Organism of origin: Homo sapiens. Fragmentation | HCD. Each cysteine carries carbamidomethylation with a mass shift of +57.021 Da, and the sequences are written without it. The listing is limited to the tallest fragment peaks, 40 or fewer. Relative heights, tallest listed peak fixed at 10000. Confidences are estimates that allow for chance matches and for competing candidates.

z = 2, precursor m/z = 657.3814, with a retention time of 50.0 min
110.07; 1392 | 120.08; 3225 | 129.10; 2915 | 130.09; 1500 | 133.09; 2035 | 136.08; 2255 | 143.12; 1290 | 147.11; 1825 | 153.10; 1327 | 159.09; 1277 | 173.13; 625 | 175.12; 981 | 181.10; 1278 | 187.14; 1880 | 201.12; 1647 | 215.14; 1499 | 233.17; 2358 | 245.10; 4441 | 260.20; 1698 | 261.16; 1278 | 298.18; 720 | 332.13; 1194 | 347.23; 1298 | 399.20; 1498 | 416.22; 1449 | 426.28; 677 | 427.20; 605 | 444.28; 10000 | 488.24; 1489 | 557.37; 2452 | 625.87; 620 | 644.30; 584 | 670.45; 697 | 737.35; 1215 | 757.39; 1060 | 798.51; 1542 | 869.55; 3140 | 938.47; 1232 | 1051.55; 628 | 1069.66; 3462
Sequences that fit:
  PM(ox)SIAQILPSLK	0.99
Elemental formula: C59H104N14O17S
Bonds covered: 10 of 11
Species: Homo sapiens
Observed mass: 1312.748 Da
Residues whose order the peaks leave open: P1-M2
Fragment assignments: y(1)-18 = 129.10; y(1)-17 = 130.09; y(1) = 147.11; internal-SI-28 = 173.13; b(2)-64 = 181.10; internal-SI = 201.12; b(2) = 245.10; y(2) = 260.20; internal-LPS = 298.18; b(3) = 332.13; y(3) = 347.23; y(4)-18 = 426.28; b(4)-18 = 427.20; y(4) = 444.28; y(5) = 557.37; b(6) = 644.30; y(6) = 670.45; b(7) = 757.39; y(7) = 798.51; y(8) = 869.55; y(10) = 1069.66